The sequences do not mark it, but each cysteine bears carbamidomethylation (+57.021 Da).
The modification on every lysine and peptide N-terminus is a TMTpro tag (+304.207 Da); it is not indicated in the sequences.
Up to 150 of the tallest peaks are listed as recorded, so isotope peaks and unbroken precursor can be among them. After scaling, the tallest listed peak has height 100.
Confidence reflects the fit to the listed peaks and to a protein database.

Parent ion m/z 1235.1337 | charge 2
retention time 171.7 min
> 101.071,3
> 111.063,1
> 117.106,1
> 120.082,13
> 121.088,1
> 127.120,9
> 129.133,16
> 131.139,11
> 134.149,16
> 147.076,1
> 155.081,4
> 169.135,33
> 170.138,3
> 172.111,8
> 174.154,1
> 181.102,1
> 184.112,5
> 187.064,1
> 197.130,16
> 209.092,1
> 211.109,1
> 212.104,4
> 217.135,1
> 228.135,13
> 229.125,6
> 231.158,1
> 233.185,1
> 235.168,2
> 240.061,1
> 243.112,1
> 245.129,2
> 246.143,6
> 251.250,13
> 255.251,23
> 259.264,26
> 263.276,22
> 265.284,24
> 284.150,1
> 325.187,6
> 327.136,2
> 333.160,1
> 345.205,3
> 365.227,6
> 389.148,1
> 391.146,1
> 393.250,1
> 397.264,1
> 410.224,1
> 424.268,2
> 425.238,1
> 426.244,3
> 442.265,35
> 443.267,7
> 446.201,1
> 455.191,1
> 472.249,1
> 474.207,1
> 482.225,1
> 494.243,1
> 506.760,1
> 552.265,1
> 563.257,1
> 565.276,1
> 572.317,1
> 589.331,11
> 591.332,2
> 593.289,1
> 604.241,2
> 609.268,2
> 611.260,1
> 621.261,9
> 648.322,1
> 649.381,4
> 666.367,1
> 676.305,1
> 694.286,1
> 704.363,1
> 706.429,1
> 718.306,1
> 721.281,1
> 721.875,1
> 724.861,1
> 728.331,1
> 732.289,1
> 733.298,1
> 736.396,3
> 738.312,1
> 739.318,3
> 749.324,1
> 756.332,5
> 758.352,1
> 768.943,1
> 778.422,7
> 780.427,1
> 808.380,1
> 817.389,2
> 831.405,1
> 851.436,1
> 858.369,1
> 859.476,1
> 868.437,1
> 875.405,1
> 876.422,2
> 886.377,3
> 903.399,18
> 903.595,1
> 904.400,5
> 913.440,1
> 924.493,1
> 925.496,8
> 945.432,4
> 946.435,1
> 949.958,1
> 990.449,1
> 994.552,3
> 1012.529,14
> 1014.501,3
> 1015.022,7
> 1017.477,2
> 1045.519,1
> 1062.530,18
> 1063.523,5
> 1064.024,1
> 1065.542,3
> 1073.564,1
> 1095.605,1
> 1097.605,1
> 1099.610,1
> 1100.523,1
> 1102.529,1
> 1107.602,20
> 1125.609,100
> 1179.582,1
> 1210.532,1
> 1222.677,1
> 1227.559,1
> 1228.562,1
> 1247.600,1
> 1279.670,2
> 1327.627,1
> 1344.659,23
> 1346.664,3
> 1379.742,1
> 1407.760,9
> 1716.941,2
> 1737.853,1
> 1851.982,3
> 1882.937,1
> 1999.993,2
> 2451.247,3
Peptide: SGSLEFSIPGQPNDFFPVQV
Conf.: 0.99
Next best: n/a
Calculated monoisotopic mass: 2468.2548 Da | Precursor error: -0.8 ppm | Backbone bonds with an ion: 13 of 19
Peak assignments: {"101.071": "immonium Q", "120.082": "immonium F", "127.120": "reporter ion", "129.133": "reporter ion", "131.139": "reporter ion", "134.149": "reporter ion", "155.081": "int PG", "169.135": "int PV-CO", "170.138": "int PV-CO isotope", "197.130": "int PV", "212.104": "int PN", "217.135": "int FP-CO", "228.135": "y2-H2O", "245.129": "int FP", "246.143": "y2", "325.187": "int PVQ", "425.238": "y4-NH3", "442.265": "y4", "443.267": "y4 isotope", "455.191": "int QPND", "572.317": "y5-NH3", "589.331": "y5", "621.261": "int PNDFF", "649.381": "b4", "736.396": "y6", "778.422": "b5", "851.436": "y7", "925.496": "b6", "1012.529": "b7", "1045.519": "y9-NH3", "1062.530": "y9", "1107.602": "b8-H2O", "1125.609": "b8", "1222.677": "b9", "1247.600": "y11", "1279.670": "b10", "1327.627": "y12-NH3", "1344.659": "y12", "1379.742": "a11", "1407.760": "b11"}

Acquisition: Species of origin: Cricetulus griseus. Sample conditions: run type: fraction series; strain: CHO-K1 GS; material: cells; extract: tryptic peptides, high pH reversed-phase fraction; fraction: fraction 3. Cleaved with trypsin. Data acquired on timsTOF Pro.